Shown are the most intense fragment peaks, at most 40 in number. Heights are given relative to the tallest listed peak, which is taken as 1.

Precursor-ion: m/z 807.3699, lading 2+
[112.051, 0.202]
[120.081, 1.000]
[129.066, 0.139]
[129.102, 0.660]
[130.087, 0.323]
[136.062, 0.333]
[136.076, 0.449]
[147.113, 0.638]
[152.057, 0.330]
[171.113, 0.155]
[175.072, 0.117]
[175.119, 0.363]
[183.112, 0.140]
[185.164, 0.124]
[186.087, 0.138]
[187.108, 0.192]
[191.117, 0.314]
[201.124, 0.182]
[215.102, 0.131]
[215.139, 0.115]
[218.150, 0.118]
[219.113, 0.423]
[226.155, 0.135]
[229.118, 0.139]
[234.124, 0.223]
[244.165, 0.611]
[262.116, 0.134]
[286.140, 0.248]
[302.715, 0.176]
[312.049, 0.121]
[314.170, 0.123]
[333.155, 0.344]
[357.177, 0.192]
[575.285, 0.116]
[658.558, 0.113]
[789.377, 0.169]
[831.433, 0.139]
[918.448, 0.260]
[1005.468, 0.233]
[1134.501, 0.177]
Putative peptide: FANFESNTQAEMPK
Certainty: 99%
Runners-up: none found
Modifications: none; Calculated monoisotopic mass: 1612.7192 Da; Matched intensity: 53%; Backbone bonds with an ion: 7 of 13; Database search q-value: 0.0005; Measured neutral mass: 1612.725 Da
Peaks accounted for:
| m/z | ion |
|---|---|
| 147.113 | y1 |
| 244.165 | y2 |
| 575.285 | y5 |
| 1005.468 | y9 |
| 1134.501 | y10 |
| 219.113 | b2 |
| 333.155 | b3 |
| 129.102 | y1-H2O |
| 130.087 | y1-NH3 |
| 226.155 | y2-H2O |
| 191.117 | a2 |
| 186.087 | internal-AN |
| 234.124 | internal-NF-CO |
| 262.116 | internal-NF |
| 120.081 | immonium F |

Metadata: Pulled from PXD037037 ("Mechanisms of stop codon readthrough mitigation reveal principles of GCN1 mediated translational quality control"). The study covers Caenorhabditis elegans and Homo sapiens. Proteolysis: trypsin. Note that the data were acquired on Q Exactive HF with HCD fragmentation.